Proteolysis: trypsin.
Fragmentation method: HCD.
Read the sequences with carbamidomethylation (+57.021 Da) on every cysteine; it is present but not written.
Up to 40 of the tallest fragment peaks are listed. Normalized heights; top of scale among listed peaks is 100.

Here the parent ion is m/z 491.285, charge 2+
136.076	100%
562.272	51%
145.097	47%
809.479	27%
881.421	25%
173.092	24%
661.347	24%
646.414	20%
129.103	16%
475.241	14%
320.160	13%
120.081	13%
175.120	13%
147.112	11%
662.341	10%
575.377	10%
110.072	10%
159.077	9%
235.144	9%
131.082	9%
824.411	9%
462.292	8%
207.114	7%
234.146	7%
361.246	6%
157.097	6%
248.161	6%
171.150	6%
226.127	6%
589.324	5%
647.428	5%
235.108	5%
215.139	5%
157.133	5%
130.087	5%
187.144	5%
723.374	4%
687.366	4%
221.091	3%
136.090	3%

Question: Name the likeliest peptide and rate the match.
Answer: TAYALTLTK [0.99]

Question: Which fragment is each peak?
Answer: {"129.103": "y1-H2O", "130.087": "y1-NH3", "136.076": "imm(Y)", "145.097": "a2", "147.112": "y1", "173.092": "b2", "187.144": "int(LT-CO)", "207.114": "int(AY-CO)", "215.139": "int(LT)", "235.108": "int(AY)", "248.161": "y2", "361.246": "y3", "462.292": "y4", "575.377": "y5", "646.414": "y6", "809.479": "y7"}

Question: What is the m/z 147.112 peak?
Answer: The identity of the m/z 147.112 peak is y1: the last residue (K), charge 1+.

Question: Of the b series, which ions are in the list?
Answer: b2.

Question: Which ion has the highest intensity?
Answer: The ion imm(Y) gives the peak at m/z 136.076; it corresponds to the immonium ion of tyrosine.